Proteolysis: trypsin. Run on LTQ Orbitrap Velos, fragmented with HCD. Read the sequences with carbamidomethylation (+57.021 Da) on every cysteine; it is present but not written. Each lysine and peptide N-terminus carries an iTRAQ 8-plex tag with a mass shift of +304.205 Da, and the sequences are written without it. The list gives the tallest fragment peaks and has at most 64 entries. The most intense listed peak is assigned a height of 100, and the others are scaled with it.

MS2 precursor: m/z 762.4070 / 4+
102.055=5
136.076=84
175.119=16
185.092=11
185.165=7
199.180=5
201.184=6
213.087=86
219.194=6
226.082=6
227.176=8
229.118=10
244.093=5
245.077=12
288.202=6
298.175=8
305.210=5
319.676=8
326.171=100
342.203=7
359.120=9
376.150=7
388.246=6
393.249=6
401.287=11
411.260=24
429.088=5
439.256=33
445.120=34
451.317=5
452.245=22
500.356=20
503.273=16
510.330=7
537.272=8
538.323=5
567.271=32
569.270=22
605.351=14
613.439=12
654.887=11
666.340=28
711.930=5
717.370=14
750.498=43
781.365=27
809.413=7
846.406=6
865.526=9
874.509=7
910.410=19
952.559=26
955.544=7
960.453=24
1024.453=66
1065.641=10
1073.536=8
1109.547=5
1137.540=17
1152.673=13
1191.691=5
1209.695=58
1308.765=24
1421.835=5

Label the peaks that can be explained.
| m/z | ion |
|---|---|
| 175.119 | y1 |
| 288.202 | y2 |
| 401.287 | y3 |
| 500.356 | y4 |
| 613.439 | y5 |
| 750.498 | y6 |
| 865.526 | y7 |
| 952.559 | y8 |
| 1065.641 | y9 |
| 1152.673 | y10 |
| 1209.695 | y11 |
| 605.351 | y11++ |
| 1308.765 | y12 |
| 654.887 | y12++ |
| 1421.835 | y13 |
| 955.544 | y17++ |
| 452.245 | b1 |
| 567.271 | b2 |
| 666.340 | b3 |
| 781.365 | b4 |
| 910.410 | b5 |
| 1024.453 | b6 |
| 1137.540 | b7 |
| 1191.691 | y11-H2O |
| 503.273 | b2-CH4SO |
| 717.370 | b4-CH4SO |
| 846.406 | b5-CH4SO |
| 960.453 | b6-CH4SO |
| 1073.536 | b7-CH4SO |
| 1109.547 | a7 |
| 185.092 | int(PD-CO) |
| 199.180 | int(LL-CO) |
| 213.087 | int(PD) |
| 226.082 | int(EN-H2O) |
| 227.176 | int(LL) |
| 229.118 | int(DL) |
| 244.093 | int(EN) |
| 245.077 | int(DE) |
| 326.171 | int(PDL) |
| 342.203 | int(DLL) |
| 359.120 | int(DEN) |
| 376.150 | int(YPD) |
| 439.256 | int(PDLL) |
| 538.323 | int(PDLLV) |
| 102.055 | imm E |
| 136.076 | imm Y |
| 305.210 | intact tag |

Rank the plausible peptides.
M[Oxidation]DVDENLYPDLLVGSLSDHIVLLR
Est. probability: 99%